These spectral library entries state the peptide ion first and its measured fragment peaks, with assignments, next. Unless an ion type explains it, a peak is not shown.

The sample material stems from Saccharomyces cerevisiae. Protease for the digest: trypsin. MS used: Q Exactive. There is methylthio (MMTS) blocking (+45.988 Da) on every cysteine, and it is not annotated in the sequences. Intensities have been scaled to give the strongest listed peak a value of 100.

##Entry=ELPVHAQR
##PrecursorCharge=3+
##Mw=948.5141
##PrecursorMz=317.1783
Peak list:
1) 70.0657 = 100 imm P
2) 72.0814 = 11 imm V
3) 84.0448 = 24 imm E-H2O
4) 86.0968 = 100 imm L/I
5) 102.0551 = 8 a1
6) 110.0715 = 32 imm H
7) 112.0867 = 3 imm R-NH3
8) 169.1332 = 48 internal PV-CO
9) 175.1189 = 20 y1
10) 197.1280 = 82 internal PV
11) 215.1384 = 25 a2
12) 225.1222 = 3 b2-H2O
13) 236.4691 = 26 y6+++
14) 237.1343 = 8 internal VH
15) 256.1398 = 68 y4++
16) 303.1755 = 10 y2
17) 305.6735 = 22 y5++
18) 334.1871 = 4 internal PVH
19) 354.1994 = 21 y6++
20) 374.2137 = 43 y3
21) 494.2458 = 3 y4-NH3
22) 511.2721 = 62 y4
23) 610.3409 = 17 y5
Confidence in the match: very high, 99%

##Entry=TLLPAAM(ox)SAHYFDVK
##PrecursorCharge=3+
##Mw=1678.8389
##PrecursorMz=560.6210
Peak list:
1) 120.0808 = 31 imm F
2) 129.1021 = 27 y1-H2O
3) 130.0860 = 10 y1-NH3
4) 136.0755 = 30 imm Y
5) 141.1018 = 11 internal PA-CO
6) 147.1125 = 23 y1
7) 169.0967 = 13 internal PA
8) 187.1439 = 100 a2
9) 197.1291 = 3 b2-H2O
10) 211.1436 = 4 internal LP
11) 215.1388 = 74 b2
12) 228.1710 = 2 y2-H2O
13) 240.1333 = 11 internal PAA
14) 246.1805 = 31 y2
15) 328.2239 = 3 b3
16) 361.2098 = 3 y3
17) 387.1687 = 3 internal PAAM(ox)
18) 671.3353 = 5 y5
19) 676.8168 = 4 y12++
20) 677.3177 = 4 y12++ isotope
21) 808.3934 = 11 y6
22) 966.4637 = 10 y8
23) 1255.5668 = 4 y11
Confidence in the match: very high, 99%

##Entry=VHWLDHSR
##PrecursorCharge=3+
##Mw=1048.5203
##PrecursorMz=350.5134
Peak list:
1) 86.0968 = 100 imm L/I
2) 88.0397 = 5 imm D
3) 110.0714 = 59 imm H
4) 112.0866 = 5 imm R-NH3
5) 158.0914 = 4 y1-NH3
6) 159.0913 = 14 imm W
7) 175.1188 = 17 y1
8) 200.1080 = 3 y3++
9) 209.1404 = 4 a2
10) 237.1339 = 12 b2
11) 262.1512 = 15 y2
12) 317.4914 = 17 y7+++
13) 398.6891 = 17 y6-NH3++
14) 399.2080 = 13 y3
15) 407.2042 = 5 y6++
16) 514.2371 = 12 y4
17) 552.2585 = 5 internal HWLD
18) 627.3184 = 14 y5
19) 813.3945 = 7 y6
Confidence in the match: very high, 99%

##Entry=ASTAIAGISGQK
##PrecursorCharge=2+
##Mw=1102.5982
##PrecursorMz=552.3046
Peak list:
1) 84.0444 = 9 imm Q-NH3
2) 84.0810 = 27 imm K-NH3
3) 86.0965 = 81 imm L/I
4) 101.0710 = 6 imm Q
5) 129.1018 = 40 y1-H2O
6) 130.0861 = 9 y1-NH3
7) 131.0808 = 6 a2
8) 147.1119 = 35 y1
9) 242.1129 = 36 b3-H2O
10) 313.1495 = 38 b4-H2O
11) 331.1606 = 20 b4
12) 332.1912 = 20 y3
13) 419.2238 = 25 y4
14) 589.3268 = 56 y6
15) 660.3632 = 100 y7
16) 773.4455 = 50 y8
17) 844.4840 = 22 y9
Confidence in the match: very high, 99%